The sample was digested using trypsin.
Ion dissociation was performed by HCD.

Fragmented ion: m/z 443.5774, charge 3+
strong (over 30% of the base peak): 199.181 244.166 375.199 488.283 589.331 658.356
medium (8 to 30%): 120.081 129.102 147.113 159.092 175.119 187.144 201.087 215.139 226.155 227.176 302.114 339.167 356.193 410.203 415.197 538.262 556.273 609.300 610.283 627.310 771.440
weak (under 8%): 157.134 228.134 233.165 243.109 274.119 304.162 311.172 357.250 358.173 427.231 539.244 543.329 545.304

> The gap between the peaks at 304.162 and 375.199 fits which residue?
The step is 71.037; alanine (A) has residue mass 71.037 and matches it.

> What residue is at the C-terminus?
It is arginine (R).

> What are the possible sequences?
  QNLAEAITLAER - high

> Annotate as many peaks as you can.
y5 589.331, y3 375.199, y4 488.283, y1 175.119, int IT-CO 187.144, b6 627.310, b3-NH3 339.167, b5 556.273, int AE 201.087, b3 356.193, b4-NH3 410.203, int IT 215.139, b5-H2O 538.262, b6-H2O 609.300, b6-NH3 610.283, b2 243.109, y2 304.162, b4 427.231, y3-NH3 358.173, b5-NH3 539.244, int NL 228.134

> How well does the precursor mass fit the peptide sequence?
The error is +0.6 ppm, given a calculated m/z of 443.5771.

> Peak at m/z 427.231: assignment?
The identity of the m/z 427.231 peak is b4: the first 4 residues (QNLA), charge 1+.